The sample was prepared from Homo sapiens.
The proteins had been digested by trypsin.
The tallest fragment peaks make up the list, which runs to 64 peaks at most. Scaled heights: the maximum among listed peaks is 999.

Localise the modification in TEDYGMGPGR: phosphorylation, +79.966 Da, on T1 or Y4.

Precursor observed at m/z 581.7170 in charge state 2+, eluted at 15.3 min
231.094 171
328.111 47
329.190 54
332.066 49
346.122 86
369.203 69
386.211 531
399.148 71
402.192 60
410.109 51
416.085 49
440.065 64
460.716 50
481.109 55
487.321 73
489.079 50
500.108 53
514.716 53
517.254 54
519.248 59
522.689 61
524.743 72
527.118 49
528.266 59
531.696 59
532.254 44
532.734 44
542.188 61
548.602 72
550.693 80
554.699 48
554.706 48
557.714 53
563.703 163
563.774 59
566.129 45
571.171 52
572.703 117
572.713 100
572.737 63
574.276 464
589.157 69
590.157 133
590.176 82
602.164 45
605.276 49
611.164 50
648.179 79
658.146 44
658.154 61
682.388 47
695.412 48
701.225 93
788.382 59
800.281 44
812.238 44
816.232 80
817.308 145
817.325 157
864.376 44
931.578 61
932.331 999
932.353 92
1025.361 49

Modification site Y4, peptide TEDY(+79.97)GMGPGR. Compatible with b2 at 231.094, y7 at 817.308 and y8 at 932.331: Y4. Not compatible: T1.

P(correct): 0.99
Annotation: 231.094 is b2; 328.111 is b3-H2O; 329.190 is y3; 346.122 is b3; 386.211 is y4; 416.085 is int DY(+79.97)G; 517.254 is y5; 532.734 is p-H3PO4^2+; 572.713 is p-H2O^2+; 574.276 is y6; 589.157 is b4; 800.281 is y7-NH3; 816.232 is b7-H2O; 817.308 is y7; 932.331 is y8